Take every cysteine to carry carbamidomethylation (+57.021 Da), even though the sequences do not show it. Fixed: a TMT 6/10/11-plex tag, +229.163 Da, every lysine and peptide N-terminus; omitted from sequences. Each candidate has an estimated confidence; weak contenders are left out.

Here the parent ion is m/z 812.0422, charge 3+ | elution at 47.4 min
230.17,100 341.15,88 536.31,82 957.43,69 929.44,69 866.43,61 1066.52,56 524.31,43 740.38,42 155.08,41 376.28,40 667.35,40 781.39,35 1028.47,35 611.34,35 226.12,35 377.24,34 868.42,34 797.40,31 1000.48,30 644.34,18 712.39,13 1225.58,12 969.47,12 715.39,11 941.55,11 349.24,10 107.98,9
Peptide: FFSEGCAPGADPTSNMCK
Estimated confidence: 0.99
Calculated mass: 2433.1169 Da
Error: -5.0 ppm
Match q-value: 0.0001
Identified fragments: 155.08: PG internal, 226.12: APG internal, 230.17: cleaved tag, 341.15: PGAD internal, 349.24: a1, 376.28: y1, 377.24: b1, 524.31: b2, 536.31: y2, 611.34: b3, 667.35: y3, 712.39: a4, 740.38: b4, 781.39: y4, 797.40: b5, 868.42: y5, 929.44: a6, 957.43: b6, 969.47: y6, 1000.48: a7, 1028.47: b7, 1066.52: y7

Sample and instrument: The origin of the sample is Danio rerio. Conditions of this sample: material: liver; time: 21 days exposure. Peptides were produced with trypsin as the protease. Mass spectrometer used: Q Exactive.